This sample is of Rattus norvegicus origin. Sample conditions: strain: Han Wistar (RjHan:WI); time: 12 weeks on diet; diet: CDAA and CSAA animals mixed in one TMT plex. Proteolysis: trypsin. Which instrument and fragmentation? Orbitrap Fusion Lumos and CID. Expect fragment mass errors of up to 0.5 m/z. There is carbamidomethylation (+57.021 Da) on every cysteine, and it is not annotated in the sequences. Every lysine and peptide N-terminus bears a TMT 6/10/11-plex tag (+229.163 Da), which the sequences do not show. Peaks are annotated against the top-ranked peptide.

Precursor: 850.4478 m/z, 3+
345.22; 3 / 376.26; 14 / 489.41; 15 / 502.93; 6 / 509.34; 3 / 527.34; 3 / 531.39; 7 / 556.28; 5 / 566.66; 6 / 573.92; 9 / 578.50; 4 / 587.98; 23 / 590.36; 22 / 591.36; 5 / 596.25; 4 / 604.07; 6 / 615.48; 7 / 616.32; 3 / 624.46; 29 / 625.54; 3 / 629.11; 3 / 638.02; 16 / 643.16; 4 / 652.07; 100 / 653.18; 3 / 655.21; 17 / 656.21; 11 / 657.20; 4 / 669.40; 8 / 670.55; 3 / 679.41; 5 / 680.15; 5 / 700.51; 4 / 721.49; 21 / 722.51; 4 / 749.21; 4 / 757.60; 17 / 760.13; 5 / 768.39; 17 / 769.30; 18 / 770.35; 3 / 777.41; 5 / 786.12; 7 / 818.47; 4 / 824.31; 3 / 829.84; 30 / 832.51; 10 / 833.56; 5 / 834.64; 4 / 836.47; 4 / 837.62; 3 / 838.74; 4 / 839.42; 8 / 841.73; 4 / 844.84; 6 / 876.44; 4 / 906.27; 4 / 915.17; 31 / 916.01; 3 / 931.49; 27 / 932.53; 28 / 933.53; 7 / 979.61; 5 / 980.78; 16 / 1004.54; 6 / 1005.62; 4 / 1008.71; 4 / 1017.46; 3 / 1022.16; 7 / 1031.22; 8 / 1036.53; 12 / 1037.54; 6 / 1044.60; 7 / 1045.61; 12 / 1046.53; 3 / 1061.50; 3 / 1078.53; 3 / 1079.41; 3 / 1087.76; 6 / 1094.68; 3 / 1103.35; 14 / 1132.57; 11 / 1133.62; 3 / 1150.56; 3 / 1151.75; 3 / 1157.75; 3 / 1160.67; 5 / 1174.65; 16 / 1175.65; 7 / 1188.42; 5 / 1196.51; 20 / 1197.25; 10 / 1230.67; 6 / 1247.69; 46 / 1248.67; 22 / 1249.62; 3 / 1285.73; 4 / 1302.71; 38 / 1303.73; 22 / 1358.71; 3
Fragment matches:
376.26  y1
489.41  y2
590.36  y3
721.49  y4
979.61  y6
1036.53  y7
1150.56  y8
1247.69  y9
624.46  y9^2
1103.35  y17^2
345.22  b1
777.41  b4
876.44  b5
1004.54  b6
1061.50  b7
1174.65  b8
587.98  b8^2
1302.71  b9
652.07  b9^2
700.51  b10^2
757.60  b11^2
915.17  b14^2
980.78  b15^2
832.51  y5-H2O
1132.57  y8-H2O
591.36  y3 13C
722.51  y4 13C
1005.62  b6 13C
1037.54  y7 13C
1175.65  b8 13C
1248.67  y9 13C
1303.73  b9 13C
Hits:
1. DRFEVQGLQPNGEEMTLK - 0.99
Modified residues: only the fixed ones; Molecular formula: C105[13C]8H183N27[15N]2O35S; Calculated mass: 2548.3361 Da; Mass error: -5.7 ppm; Intensity explained: 54%; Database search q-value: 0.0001; Taxon: Rattus norvegicus